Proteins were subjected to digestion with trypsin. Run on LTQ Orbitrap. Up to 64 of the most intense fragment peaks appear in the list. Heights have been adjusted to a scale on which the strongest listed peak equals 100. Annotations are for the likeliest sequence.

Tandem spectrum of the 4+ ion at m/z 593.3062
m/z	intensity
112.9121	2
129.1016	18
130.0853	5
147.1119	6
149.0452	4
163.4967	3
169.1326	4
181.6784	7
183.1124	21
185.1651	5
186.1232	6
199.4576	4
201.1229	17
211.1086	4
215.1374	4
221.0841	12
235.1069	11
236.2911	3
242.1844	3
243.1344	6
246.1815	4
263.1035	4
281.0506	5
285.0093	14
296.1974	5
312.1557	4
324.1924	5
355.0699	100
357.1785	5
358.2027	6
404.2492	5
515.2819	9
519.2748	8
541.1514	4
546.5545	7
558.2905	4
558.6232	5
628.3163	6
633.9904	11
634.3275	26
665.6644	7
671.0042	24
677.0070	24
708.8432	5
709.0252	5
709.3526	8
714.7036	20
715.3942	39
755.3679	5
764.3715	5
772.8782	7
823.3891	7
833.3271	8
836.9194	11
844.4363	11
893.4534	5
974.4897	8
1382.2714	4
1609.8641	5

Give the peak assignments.
147.1119 → y_1 +K
246.1815 → y_2 +V
404.2492 → y_4 +AS
519.2748 → y_5 +D
715.3942 → y_7 +PV
358.2027 → y_7²⁺
844.4363 → y_8 +E
515.2819 → y_10²⁺ +GK
708.8432 → y_13²⁺ +EEE
772.8782 → y_14²⁺ +Q
836.9194 → y_15²⁺ +K
558.2905 → y_15³⁺
893.4534 → y_16²⁺ +L
633.9904 → y_17³⁺ +N
677.0070 → y_18³⁺ +E
714.7036 → y_19³⁺ +I
709.0252 → b_19³⁺
129.1016 → y_1-H2O
130.0853 → y_1-NH3
764.3715 → y_14-NH3²⁺
211.1086 → b_2-H2O
324.1924 → b_3-H2O
755.3679 → b_13-NH3²⁺
201.1229 → a_2
312.1557 → PVD internal
357.1785 → IEN internal
558.6232 → y_15³⁺ isotope
634.3275 → y_17³⁺ isotope

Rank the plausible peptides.
EVIENLKQEEEGKEPVDASVK
Posterior probability: 0.99

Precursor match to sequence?
Since the calculated m/z is 593.3063, the error works out to -0.2 ppm.

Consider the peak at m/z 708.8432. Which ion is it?
For m/z 708.8432, the assignment is y_13²⁺: the last 13 residues (EEEGKEPVDASVK), charge 2+.

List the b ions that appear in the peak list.
b19.